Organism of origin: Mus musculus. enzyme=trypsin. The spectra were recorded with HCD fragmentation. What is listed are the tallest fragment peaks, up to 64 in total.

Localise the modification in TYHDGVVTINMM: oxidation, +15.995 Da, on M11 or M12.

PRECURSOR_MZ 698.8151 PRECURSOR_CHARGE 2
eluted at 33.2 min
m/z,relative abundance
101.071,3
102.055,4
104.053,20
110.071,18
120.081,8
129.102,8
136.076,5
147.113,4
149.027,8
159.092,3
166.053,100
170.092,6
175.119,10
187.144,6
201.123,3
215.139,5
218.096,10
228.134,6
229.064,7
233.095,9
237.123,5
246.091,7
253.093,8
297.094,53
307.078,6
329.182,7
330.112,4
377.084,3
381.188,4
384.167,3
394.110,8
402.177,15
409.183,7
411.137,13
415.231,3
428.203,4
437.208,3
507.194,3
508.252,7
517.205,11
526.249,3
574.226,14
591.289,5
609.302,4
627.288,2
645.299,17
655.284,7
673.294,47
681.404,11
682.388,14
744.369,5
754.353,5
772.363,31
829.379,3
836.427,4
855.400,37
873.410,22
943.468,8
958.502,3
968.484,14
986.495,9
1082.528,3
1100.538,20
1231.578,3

Take y1 at 166.053 and b11 at 1231.578: this evidence fits M12 and not M11. The site is M12: TYHDGVVTINMM(ox).

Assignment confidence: 99%
Peak annotations: 102.06 is y1-CH4SO, 104.05 is Imm-M, 110.07 is Imm-H, 136.08 is Imm-Y, 166.05 is y1, 187.14 is internal TI-CO, 201.12 is internal VT, 215.14 is internal TI, 218.10 is internal NM-CO, 228.13 is internal IN, 233.10 is y2-CH4SO, 237.12 is a2, 246.09 is internal NM, 253.09 is internal HD, 297.09 is y2, 329.18 is internal TIN, 384.17 is b3-H2O, 394.11 is y3-NH3, 402.18 is b3, 409.18 is internal HDGV, 411.14 is y3, 428.20 is b8-H2O²⁺, 437.21 is b8²⁺, 507.19 is y4-NH3, 517.21 is b4, 574.23 is b5, 645.30 is a6, 655.28 is b6-H2O, 673.29 is b6, 744.37 is a7, 754.35 is b7-H2O, 772.36 is b7, 855.40 is b8-H2O, 873.41 is b8, 958.50 is a9, 968.48 is b9-H2O, 986.50 is b9, 1082.53 is b10-H2O, 1100.54 is b10, 1231.58 is b11